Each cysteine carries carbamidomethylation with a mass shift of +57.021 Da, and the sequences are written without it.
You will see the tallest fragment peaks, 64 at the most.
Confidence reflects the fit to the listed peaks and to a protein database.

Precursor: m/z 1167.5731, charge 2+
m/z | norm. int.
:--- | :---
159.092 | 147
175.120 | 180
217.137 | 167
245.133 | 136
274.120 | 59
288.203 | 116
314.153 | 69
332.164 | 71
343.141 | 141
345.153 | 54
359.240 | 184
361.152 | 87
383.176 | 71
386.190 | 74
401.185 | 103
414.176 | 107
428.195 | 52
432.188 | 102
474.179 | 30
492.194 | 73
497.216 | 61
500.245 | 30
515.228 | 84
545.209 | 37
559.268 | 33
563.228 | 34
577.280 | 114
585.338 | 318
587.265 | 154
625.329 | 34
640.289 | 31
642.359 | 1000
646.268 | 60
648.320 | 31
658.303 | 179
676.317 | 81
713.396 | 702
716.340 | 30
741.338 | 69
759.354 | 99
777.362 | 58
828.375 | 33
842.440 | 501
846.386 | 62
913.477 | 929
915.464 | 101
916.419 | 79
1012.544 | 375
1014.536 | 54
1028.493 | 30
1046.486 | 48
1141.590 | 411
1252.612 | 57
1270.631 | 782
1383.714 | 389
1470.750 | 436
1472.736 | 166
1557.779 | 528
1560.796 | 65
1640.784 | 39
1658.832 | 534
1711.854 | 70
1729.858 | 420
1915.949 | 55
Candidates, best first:
  MLSSWATSSIEEVAEAGPEALR [near certain]
Mods: none; Formula: C100H160N26O36S; Monoisotopic mass: 2333.1209 Da; Bond coverage: 19 of 21; Precursor neutral mass: 2333.132 Da
Ion assignments:
y6 642.359
y9 913.477
y12 1270.631
y7 713.396
y16 1658.832
y15 1557.779
y8 842.440
y14 1470.750
y17 1729.858
y11 1141.590
y13 1383.714
y10 1012.544
y5 585.338
y3 359.240
y1 175.120
b6-H2O 658.303
a2 217.137
b5-H2O 587.265
imm(W) 159.092
internal SSW-H2O 343.141
b2 245.133
y2 288.203
b4-H2O 401.185
internal SSWA 432.188
b7-H2O 759.354
internal SSW 361.152
b6 676.317
b3 332.164
y17-H2O 1711.854
b3-H2O 314.153
b8-H2O 846.386
internal SW 274.120
b7 777.362
y12-H2O 1252.612
y18 1915.949
y6-NH3 625.329
a6 648.320

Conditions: Sample source (organism): Homo sapiens. MS/MS fragmentation: HCD.